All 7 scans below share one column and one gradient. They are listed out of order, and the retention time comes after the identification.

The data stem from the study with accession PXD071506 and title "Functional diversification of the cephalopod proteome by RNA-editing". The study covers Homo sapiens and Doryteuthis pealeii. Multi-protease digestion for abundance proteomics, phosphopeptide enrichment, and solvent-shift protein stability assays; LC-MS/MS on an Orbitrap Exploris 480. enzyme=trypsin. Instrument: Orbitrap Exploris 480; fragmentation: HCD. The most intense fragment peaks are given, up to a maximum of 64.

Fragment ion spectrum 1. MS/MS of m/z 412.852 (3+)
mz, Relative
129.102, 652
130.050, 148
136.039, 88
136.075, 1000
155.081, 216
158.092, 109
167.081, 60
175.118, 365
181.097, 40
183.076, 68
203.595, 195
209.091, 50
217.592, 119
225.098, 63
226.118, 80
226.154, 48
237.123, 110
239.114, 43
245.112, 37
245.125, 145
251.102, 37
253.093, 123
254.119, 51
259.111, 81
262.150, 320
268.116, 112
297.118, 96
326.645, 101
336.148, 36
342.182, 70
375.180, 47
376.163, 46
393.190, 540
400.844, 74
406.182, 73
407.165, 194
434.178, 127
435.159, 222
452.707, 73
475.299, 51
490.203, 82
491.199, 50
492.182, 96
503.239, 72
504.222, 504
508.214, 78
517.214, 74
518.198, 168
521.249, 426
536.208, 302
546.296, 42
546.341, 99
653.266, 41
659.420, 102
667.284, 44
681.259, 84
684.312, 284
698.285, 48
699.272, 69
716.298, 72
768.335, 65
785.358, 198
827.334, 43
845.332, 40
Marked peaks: 175.118 y1 +R, 262.150 y2 +S, 393.190 y3 +M, 521.249 y4 +Q, 684.312 y5 +Y, 785.358 y6 +T, 716.298 b6, 158.092 y1-17, 245.125 y2-17, 375.180 y3-18, 376.163 y3-17, 503.239 y4-18, 504.222 y4-17, 667.284 y5-17, 768.335 y6-17, 452.707 y7-18(2+), 183.076 b2-17, 297.118 b3-18, 434.178 b4-18, 435.159 b4-17, 217.592 b4-18(2+), 536.208 b5-17, 268.116 b5-18(2+), 698.285 b6-18, 699.272 b6-17, 827.334 b7-17, 225.098 int(DH-28), 239.114 int(HT), 253.093 int(DH), 136.075 imm Y
Match: QADHTYQMSR - high
Retention time: 20.7 min

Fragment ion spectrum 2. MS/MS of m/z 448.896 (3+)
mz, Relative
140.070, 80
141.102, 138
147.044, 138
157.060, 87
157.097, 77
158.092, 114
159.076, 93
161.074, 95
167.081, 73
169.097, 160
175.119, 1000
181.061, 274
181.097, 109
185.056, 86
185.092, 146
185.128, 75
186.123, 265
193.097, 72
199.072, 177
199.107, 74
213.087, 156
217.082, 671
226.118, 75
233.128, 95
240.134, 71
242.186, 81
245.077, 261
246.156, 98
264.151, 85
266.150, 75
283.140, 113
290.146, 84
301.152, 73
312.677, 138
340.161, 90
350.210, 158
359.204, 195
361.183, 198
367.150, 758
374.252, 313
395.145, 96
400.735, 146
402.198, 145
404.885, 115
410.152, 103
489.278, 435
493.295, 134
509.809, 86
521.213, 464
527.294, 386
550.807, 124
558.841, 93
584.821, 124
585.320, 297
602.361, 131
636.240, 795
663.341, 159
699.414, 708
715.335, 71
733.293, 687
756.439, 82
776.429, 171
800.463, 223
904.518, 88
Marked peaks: 175.119 y1 +R, 246.156 y2 +A, 374.252 y3 +K, 489.278 y4 +D, 602.361 y5 +L, 699.414 y6 +P, 350.210 y6(2+), 800.463 y7 +T, 400.735 y7(2+), 493.295 y9(2+) +GK, 550.807 y10(2+) +D, 245.077 b2 +DE, 158.092 y1-17, 217.082 a2, 301.152 int(DGK), 402.198 int(DGKT)
Match: DEDGKTPLDKAR - high
Retention time: 21.4 min

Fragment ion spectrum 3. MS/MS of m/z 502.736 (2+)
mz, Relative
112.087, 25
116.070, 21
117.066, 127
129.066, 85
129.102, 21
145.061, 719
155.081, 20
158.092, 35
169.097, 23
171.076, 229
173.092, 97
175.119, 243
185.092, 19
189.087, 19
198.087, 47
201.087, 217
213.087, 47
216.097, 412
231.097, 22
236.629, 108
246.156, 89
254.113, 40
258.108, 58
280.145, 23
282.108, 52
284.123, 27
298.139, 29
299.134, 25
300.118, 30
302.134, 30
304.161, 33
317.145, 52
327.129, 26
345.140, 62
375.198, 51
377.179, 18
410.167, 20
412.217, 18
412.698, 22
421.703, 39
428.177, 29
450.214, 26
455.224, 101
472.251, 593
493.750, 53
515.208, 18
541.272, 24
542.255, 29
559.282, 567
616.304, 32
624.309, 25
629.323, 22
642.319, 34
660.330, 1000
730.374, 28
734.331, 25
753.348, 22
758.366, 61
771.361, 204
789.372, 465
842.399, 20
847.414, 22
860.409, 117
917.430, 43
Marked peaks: 175.119 y1 +R, 304.161 y2 +E, 375.198 y3 +A, 472.251 y4 +P, 559.282 y5 +S, 280.145 y5(2+), 660.330 y6 +T, 789.372 y7 +E, 860.409 y8 +A, 917.430 y9 +G, 145.061 b2 +SG, 216.097 b3 +A, 345.140 b4 +E, 158.092 y1-17, 455.224 y4-17, 541.272 y5-18, 542.255 y5-17, 642.319 y6-18, 771.361 y7-18, 842.399 y8-18, 421.703 y8-18(2+), 450.214 y9-18(2+), 198.087 b3-18, 327.129 b4-18, 428.177 b5-18, 515.208 b6-18, 117.066 a2, 317.145 a4, 129.066 int(GA), 169.097 int(PA), 171.076 int(TS-18), 173.092 int(AE-28), 185.092 int(SP), 189.087 int(TS), 201.087 int(AE), 213.087 int(ET-18), 231.097 int(ET), 258.108 int(GAE), 284.123 int(AET-18), 298.139 int(PAE), 302.134 int(AET), 112.087 imm R-17
Match: SGAETSPAER - high
Retention time: 12.7 min

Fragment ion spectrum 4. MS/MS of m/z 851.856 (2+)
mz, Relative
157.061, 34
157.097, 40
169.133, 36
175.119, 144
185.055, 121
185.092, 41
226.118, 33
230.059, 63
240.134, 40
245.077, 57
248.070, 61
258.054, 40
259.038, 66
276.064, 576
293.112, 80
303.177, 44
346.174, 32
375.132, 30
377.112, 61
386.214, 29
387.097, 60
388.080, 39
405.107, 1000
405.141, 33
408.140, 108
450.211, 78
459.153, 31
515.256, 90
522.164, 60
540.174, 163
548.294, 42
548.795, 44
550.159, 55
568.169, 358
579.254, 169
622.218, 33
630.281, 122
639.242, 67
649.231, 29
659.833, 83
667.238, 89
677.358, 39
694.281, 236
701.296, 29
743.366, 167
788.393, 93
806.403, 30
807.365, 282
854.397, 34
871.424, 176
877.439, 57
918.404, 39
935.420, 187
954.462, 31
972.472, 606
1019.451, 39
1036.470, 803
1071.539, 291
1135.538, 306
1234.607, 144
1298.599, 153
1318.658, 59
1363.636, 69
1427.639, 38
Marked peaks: 175.119 y1 +R, 303.177 y2 +Q, 450.211 y3 +M(+15.99), 579.254 y4 +E, 694.281 y5 +D, 807.365 y6 +L, 935.420 y7 +Q, 1036.470 y8 +T, 1135.538 y9 +V, 1298.599 y10 +Y, 1427.639 y11 +E, 276.064 b2 +C(+57.02)D, 405.107 b3 +E, 568.169 b4 +Y, 667.238 b5 +V, 386.214 y3-64, 515.256 y4-64, 630.281 y5-64, 743.366 y6-64, 871.424 y7-64, 918.404 y7-17, 972.472 y8-64, 1019.451 y8-17, 1071.539 y9-64, 1234.607 y10-64, 1363.636 y11-64, 258.054 b2-18, 387.097 b3-18, 550.159 b4-18, 649.231 b5-18, 248.070 a2, 377.112 a3, 540.174 a4, 639.242 a5, 245.077 int(DE), 293.112 int(EY), 405.141 int(EM(+15.99)Q), 408.140 int(DEY)
Match: C(+57.02)DEYVTQLDEM(+15.99)QR - high
Retention time: 55.0 min

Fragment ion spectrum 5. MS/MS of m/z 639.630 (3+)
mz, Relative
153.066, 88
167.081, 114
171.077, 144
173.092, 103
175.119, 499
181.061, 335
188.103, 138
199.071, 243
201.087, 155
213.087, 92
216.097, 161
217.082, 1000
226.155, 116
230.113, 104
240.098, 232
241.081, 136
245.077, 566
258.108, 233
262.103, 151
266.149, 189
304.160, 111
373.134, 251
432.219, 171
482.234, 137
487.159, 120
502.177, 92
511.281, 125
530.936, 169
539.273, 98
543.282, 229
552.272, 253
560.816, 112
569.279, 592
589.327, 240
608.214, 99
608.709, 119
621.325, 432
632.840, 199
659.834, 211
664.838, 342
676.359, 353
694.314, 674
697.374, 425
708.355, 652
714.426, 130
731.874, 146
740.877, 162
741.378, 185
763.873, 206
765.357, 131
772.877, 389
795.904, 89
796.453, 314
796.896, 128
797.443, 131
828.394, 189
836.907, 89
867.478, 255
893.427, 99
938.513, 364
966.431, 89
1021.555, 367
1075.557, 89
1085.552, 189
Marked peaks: 175.119 y1 +R, 304.160 y2 +E, 432.219 y3 +Q, 569.279 y4 +H, 697.374 y5 +K, 867.478 y7 +AV, 938.513 y8 +A, 1085.552 y9 +M(+15.99), 543.282 y9(2+), 621.325 y11(2+) +GV, 664.838 y12(2+) +S, 708.355 y13(2+) +S, 772.877 y14(2+) +E, 836.907 y15(2+) +Q, 245.077 b2 +DE, 373.134 b3 +Q, 502.177 b4 +E, 1021.555 y9-64, 511.281 y9-64(2+), 589.327 y11-64(2+), 632.840 y12-64(2+), 676.359 y13-64(2+), 740.877 y14-64(2+), 763.873 y14-18(2+), 828.394 y15-17(2+), 217.082 a2, 230.113 int(EQ-28), 240.098 int(EQ-18), 258.108 int(EQ), 741.378 y14-64(2+) M+1
Match: DEQESSGVM(+15.99)AAVKHQER - high
Retention time: 32.5 min

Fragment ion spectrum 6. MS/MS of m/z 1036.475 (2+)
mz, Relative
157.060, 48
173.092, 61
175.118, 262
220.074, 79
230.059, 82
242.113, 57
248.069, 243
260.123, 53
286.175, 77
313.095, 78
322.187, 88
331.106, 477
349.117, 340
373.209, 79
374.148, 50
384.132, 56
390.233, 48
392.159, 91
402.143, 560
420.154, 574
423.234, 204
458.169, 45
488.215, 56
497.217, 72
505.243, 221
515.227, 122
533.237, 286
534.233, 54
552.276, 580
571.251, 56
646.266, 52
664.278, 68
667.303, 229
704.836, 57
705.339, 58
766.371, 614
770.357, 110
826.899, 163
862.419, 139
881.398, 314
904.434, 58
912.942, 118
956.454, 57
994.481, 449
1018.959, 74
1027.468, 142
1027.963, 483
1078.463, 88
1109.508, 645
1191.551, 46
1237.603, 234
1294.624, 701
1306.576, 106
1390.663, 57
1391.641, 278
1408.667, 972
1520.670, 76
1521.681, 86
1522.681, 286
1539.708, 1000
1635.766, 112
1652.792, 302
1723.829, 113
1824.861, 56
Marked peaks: 175.118 y1 +R, 322.187 y2 +F, 423.234 y3 +T, 552.276 y4 +E, 667.303 y5 +D, 766.371 y6 +V, 881.398 y7 +D, 994.481 y8 +L, 1109.508 y9 +D, 1237.603 y10 +K, 1294.624 y11 +G, 1408.667 y12 +N, 704.836 y12(2+), 1539.708 y13 +M, 770.357 y13(2+), 1652.792 y14 +L, 826.899 y14(2+), 1723.829 y15 +A, 862.419 y15(2+), 1824.861 y16 +T, 912.942 y16(2+), 956.454 y17(2+) +S, 248.069 b2 +C(+57.02)S, 349.117 b3 +T, 420.154 b4 +A, 533.237 b5 +L, 664.278 b6 +M, 1078.463 b10, 1191.551 b11 +L, 1306.576 b12 +D, 1520.670 b14 +VD, 1390.663 y12-18, 1391.641 y12-17, 1522.681 y13-17, 1635.766 y14-17, 904.434 y16-17(2+), 230.059 b2-18, 331.106 b3-18, 402.143 b4-18, 515.227 b5-18, 646.266 b6-18, 220.074 a2, 392.159 a4, 505.243 a5, 1027.468 precursor-18(2+), 1027.963 precursor-17(2+), 173.092 int(TA), 242.113 int(STA-18), 260.123 int(STA), 286.175 int(TAL), 373.209 int(STAL), 705.339 y12(2+) M+1, 1521.681 b14 M+1
Match: C(+57.02)STALMNGKDLDVDETFR - high
Retention time: 72.8 min

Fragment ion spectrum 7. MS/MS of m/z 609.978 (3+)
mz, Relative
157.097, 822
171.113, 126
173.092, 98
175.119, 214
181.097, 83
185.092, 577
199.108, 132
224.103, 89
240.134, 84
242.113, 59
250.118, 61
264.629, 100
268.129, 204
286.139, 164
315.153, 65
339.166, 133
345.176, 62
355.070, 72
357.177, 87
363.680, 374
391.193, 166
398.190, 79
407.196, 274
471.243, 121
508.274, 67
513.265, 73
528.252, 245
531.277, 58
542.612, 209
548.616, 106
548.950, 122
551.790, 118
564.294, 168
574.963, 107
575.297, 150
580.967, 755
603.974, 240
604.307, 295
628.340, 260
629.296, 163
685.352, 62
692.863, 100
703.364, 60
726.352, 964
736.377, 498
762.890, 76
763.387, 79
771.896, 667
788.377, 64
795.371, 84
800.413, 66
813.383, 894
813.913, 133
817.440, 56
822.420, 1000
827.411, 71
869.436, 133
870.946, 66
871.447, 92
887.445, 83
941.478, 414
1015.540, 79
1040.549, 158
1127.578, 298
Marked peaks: 175.119 y1 +R, 391.193 y3 +SE, 528.252 y4 +H, 264.629 y4(2+), 629.296 y5 +T, 315.153 y5(2+), 726.352 y6 +P, 363.680 y6(2+), 813.383 y7 +S, 407.196 y7(2+), 941.478 y8 +K, 471.243 y8(2+), 1040.549 y9 +V, 1127.578 y10 +S, 564.294 y10(2+), 628.340 y11(2+) +K, 692.863 y12(2+) +E, 736.377 y13(2+) +S, 771.896 y14(2+) +A, 822.420 y15(2+) +T, 548.616 y15(3+), 870.946 y16(2+) +P, 580.967 y16(3+), 185.092 b2 +SP, 286.139 b3 +T, 357.177 b4 +A, 788.377 b8, 887.445 b9 +V, 1015.540 b10 +K, 508.274 b10(2+), 551.790 b11(2+) +S, 762.890 b15(2+), 827.411 b16(2+) +E, 795.371 y7-18, 398.190 y7-18(2+), 763.387 y14-17(2+), 813.913 y15-17(2+), 268.129 b3-18, 339.166 b4-18, 869.436 b9-18, 157.097 a2, 603.974 precursor-18(3+), 604.307 precursor-17(3+), 171.113 int(PT-28), 173.092 int(TA), 181.097 int(PT-18), 199.108 int(PT), 345.176 int(SEK), 548.950 y15(3+) M+1, 871.447 y16(2+) M+1
Match: SPTASEKSVKSPTHSER - high
Retention time: 14.9 min